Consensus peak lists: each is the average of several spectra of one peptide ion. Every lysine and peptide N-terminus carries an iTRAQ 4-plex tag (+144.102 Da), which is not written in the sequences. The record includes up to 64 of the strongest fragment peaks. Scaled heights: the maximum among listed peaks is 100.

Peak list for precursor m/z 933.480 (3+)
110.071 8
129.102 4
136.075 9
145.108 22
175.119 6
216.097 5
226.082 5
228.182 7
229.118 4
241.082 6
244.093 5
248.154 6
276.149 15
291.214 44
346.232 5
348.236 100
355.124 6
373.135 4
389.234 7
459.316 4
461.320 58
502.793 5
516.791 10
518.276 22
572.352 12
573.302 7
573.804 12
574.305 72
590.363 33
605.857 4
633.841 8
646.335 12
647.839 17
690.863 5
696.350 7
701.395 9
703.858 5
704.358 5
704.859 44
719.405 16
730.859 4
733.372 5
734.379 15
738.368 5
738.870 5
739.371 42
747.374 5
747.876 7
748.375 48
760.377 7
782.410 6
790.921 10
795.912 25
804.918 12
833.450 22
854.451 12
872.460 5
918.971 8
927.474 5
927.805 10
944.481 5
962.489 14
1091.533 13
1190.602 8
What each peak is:
348.236: y(2)
574.305: b(7)++
461.320: y(3)
748.375: b(10)++
704.859: b(9)++
291.214: y(1)
739.371: b(10)-H2O++
590.363: y(4)
795.912: b(11)-H2O++
518.276: b(3)
145.108: tag ion
833.450: y(6)
647.839: b(8)++
719.405: y(5)
276.149: b(1)
962.489: y(7)
1091.533: y(8)
804.918: b(11)++
572.352: y(4)-H2O
854.451: b(12)++
646.335: b(4)
516.791: b(6)++
927.805: parent-NH3+++
701.395: y(5)-H2O
1190.602: y(9)
918.971: b(13)++
389.234: b(2)
696.350: b(9)-NH3++
760.377: b(5)
355.124: internal-EEN-H2O
248.154: a(1)
226.082: internal-EN-H2O
216.097: internal-EN-CO
244.093: internal-EN
944.481: y(7)-H2O
927.474: parent-H2O+++
373.135: internal-EEN
229.118: internal-VE
Proposed sequence: MIEQNKDFNSIVEENEEIGK - 0.99
PTMs: only the fixed ones
Chemical formula: C112[13C]9H196N29[15N]3O41S
Matched intensity: 82%

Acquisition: The sample originates from Plasmodium falciparum. Fragmentation type: HCD.